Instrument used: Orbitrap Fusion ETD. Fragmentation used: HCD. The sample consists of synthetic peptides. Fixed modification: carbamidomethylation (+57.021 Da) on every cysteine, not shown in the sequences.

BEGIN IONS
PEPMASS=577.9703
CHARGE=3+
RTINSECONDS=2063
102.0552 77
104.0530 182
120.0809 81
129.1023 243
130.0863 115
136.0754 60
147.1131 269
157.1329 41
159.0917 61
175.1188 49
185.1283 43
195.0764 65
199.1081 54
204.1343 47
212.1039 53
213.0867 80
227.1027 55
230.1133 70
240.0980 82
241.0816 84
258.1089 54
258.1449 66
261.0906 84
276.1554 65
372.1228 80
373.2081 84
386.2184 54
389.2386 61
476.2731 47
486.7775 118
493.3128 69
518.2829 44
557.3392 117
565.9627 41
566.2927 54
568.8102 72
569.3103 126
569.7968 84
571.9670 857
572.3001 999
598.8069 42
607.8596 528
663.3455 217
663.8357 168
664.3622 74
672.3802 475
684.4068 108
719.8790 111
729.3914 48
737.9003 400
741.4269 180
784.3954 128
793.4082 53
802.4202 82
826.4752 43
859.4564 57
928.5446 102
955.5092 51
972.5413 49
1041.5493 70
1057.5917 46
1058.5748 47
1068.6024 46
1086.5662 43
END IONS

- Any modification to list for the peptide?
  None to report.

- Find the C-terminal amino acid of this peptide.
  That is lysine (K).

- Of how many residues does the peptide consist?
  Residues: 14.

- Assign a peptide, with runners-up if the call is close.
  QEMETQVRVLELEK
Confidence in the match: 99%

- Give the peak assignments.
  102.0552 imm(E)
104.0530 imm(M)
129.1023 y1-H2O
130.0863 y1-NH3
147.1131 y1
230.1133 a2
240.0980 b2-H2O
241.0816 b2-NH3
258.1089 b2
258.1449 y2-H2O
261.0906 internal EM
276.1554 y2
372.1228 b3-NH3
389.2386 y3
518.2829 y4
557.3392 y9 2+
571.9670 parent-H2O 3+
572.3001 parent-NH3 3+
598.8069 b10-H2O 2+
607.8596 y10 2+
672.3802 y11 2+
719.8790 b12-H2O 2+
729.3914 y12-NH3 2+
737.9003 y12 2+
784.3954 b13-H2O 2+
793.4082 b13 2+
802.4202 y13 2+

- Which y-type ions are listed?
  y1, y2, y3, y4, y9, y10, y11, y12 and y13.

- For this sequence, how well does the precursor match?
  The calculated m/z is 577.9697, so the error is +1.0 ppm.

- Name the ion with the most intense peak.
  Ion parent-NH3 3+ is the peak at m/z 572.3001: the whole peptide after loss of ammonia.

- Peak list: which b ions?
  b2 and b13.